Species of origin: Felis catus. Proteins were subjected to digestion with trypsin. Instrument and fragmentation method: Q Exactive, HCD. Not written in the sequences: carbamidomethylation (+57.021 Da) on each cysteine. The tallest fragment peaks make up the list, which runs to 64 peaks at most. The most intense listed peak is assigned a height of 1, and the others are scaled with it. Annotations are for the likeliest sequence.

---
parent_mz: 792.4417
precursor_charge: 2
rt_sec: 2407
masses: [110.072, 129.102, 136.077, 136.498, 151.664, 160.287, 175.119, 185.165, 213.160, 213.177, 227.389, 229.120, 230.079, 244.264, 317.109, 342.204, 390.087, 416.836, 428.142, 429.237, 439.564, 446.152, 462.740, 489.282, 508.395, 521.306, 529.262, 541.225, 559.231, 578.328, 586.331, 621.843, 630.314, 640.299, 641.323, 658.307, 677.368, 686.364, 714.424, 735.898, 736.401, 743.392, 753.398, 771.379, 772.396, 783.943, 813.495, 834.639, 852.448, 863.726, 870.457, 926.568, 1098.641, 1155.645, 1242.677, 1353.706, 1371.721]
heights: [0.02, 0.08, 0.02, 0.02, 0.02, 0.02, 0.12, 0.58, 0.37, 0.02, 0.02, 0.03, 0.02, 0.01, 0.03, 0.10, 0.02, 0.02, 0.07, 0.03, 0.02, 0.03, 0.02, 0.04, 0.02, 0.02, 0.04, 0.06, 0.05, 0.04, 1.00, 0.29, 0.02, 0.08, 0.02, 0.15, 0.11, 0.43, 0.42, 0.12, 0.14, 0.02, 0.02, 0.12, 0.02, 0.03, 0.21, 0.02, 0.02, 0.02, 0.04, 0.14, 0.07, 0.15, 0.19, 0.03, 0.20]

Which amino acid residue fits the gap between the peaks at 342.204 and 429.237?
A residue mass of 87.032, that of serine (S), matches the observed gap of 87.033.

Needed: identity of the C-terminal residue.
The residue is arginine (R).

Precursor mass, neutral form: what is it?
1582.869 Da, obtained as 2 × (m/z − 1.00728).

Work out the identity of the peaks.
m/z 175.119: y1 +R
m/z 489.282: y5
m/z 586.331: y6 +P
m/z 714.424: y7 +K
m/z 813.495: y8 +V
m/z 926.568: y9 +L
m/z 521.306: y10^2 +D
m/z 1155.645: y12 +GG
m/z 578.328: y12^2
m/z 1242.677: y13 +S
m/z 621.843: y13^2
m/z 1371.721: y14 +E
m/z 686.364: y14^2
m/z 735.898: y15^2 +V
m/z 213.160: b2 +LV
m/z 342.204: b3 +E
m/z 429.237: b4 +S
m/z 658.307: b7 +GGD
m/z 870.457: b9 +LV
m/z 1353.706: y14-H2O
m/z 640.299: b7-H2O
m/z 852.448: b9-H2O
m/z 185.165: a2
m/z 229.120: int VE
m/z 230.079: int GGD
m/z 317.109: int SGGD
m/z 736.401: y15^2+i

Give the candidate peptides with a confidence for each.
LVESGGDLVKPGGSLR
Match confidence: near certain, 99%